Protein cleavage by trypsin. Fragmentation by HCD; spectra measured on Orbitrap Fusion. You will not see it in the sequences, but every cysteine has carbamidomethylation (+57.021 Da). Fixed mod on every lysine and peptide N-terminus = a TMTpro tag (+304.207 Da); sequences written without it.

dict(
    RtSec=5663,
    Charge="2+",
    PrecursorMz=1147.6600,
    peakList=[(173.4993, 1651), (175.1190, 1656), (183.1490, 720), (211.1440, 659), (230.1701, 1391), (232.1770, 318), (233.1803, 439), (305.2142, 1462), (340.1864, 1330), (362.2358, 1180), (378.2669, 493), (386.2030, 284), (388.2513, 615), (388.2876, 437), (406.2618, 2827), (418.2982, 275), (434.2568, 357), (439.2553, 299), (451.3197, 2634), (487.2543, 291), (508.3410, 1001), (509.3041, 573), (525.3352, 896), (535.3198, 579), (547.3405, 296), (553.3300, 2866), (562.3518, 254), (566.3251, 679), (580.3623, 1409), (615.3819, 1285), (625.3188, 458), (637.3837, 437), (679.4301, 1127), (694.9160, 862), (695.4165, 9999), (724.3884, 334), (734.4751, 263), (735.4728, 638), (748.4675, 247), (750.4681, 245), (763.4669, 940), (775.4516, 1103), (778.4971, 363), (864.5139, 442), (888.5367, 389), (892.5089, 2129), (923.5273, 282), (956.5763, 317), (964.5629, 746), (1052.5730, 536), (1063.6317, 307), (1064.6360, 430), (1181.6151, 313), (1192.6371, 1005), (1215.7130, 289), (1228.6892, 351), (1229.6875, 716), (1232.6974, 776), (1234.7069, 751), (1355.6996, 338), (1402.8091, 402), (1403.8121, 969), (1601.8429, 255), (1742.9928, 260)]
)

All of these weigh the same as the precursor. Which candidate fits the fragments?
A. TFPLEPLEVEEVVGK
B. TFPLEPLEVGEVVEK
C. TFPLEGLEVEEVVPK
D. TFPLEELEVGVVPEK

(B)

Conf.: 0.99
Annotated peaks: 451.3197: y1, 580.3623: y2, 679.4301: y3, 778.4971: y4, 964.5629: y6, 1063.6317: y7, 1402.8091: y10, 406.2618: b1, 553.3300: b2, 763.4669: b4, 892.5089: b5, 562.3518: y2-H2O, 535.3198: b2-H2O, 378.2669: a1, 525.3352: a2, 735.4728: a4, 864.5139: a5, 340.1864: int(PLE), 439.2553: int(PLEV), 487.2543: int(FPLE), 625.3188: int(PLEVGE), 305.2142: tag ion